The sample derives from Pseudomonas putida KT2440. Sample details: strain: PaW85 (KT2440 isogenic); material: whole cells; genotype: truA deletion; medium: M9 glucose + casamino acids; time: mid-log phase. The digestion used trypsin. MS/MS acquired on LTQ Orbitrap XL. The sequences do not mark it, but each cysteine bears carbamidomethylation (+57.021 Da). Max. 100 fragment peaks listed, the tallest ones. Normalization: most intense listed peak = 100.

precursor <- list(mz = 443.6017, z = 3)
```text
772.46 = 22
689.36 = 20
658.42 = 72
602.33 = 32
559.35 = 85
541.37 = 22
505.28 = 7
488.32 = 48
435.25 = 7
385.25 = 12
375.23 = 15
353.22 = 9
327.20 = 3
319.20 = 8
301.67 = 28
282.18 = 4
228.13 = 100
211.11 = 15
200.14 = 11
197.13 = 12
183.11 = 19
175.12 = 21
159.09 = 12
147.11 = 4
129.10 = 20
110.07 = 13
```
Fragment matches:
y1 147.11
y3 319.20
y4 505.28
y5 602.33
y5++ 301.67
y6 689.36
b5 541.37
y1-H2O 129.10
y8-H2O++ 435.25
W immonium 159.09
Assignment: TKLVVVSPWATK, probability 0.99
PTMs: none
Calculated mass: 1327.7864 Da
Precursor mass error: -2.3 ppm
Intensity explained: 26%
Cleavages seen: 6 of 11
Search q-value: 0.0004
From protein: Mannosyltransferase (PP_1780, Q88LZ6)
Location: 820-831
Species: Pseudomonas putida
Measured neutral mass: 1327.783 Da
Order taken from the database: T1-V5, A10-T11
Likely also present: LNVALSLR [z=2] - y1 175.12, b2 228.13, b3 327.20, y3 375.23, y4 488.32, y5 559.35, y6 658.42, y7 772.46